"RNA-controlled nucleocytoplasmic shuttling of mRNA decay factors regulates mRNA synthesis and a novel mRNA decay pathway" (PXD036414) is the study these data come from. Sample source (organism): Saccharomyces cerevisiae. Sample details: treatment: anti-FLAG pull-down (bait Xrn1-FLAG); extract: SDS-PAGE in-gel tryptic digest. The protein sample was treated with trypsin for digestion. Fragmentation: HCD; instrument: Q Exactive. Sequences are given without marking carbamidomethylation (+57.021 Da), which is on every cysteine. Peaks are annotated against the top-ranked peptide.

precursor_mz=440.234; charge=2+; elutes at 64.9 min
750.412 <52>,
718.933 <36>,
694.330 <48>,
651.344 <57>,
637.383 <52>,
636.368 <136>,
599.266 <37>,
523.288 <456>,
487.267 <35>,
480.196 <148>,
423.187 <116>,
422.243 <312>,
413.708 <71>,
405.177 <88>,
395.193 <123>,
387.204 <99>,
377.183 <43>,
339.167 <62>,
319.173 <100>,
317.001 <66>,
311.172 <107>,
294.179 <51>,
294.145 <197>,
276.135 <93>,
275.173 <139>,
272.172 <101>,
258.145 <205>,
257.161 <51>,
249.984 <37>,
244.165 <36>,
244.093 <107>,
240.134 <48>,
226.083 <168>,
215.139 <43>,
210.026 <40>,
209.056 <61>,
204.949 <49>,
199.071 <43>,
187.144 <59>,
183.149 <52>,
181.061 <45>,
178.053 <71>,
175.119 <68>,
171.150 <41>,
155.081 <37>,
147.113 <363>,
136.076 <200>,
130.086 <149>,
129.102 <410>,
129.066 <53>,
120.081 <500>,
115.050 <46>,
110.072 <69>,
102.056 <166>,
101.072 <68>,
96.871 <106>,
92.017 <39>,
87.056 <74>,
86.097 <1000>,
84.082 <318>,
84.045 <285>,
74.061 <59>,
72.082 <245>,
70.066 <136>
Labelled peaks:
ion	m/z
y1	147.113
y2	275.173
y3	422.243
y4	523.288
y5	636.368
y6	750.412
b2	244.093
y1-H2O	129.102
y1-NH3	130.086
y2-H2O	257.161
y2-NH3	258.145
b2-H2O	226.083
b3-H2O	339.167
a1	102.056
LT-CO internal	187.144
LT internal	215.139
FQ internal	276.135
TFQ internal	377.183
imm. T	74.061
imm. E-H2O	84.045
imm. K-NH3	84.082
imm. L/I	86.097
imm. N	87.056
imm. Q	101.072
imm. F	120.081
First choice: ENLTFQK, secure, 99%
PTMs: none
Formula: C39H62N10O13
Theoretical neutral mass: 878.4498 Da
Backbone bonds with an ion: 6 of 6
From protein: Threonine dehydratase, mitochondrial (ILV1, P00927)
Species: Saccharomyces cerevisiae
Neutral mass: 878.453 Da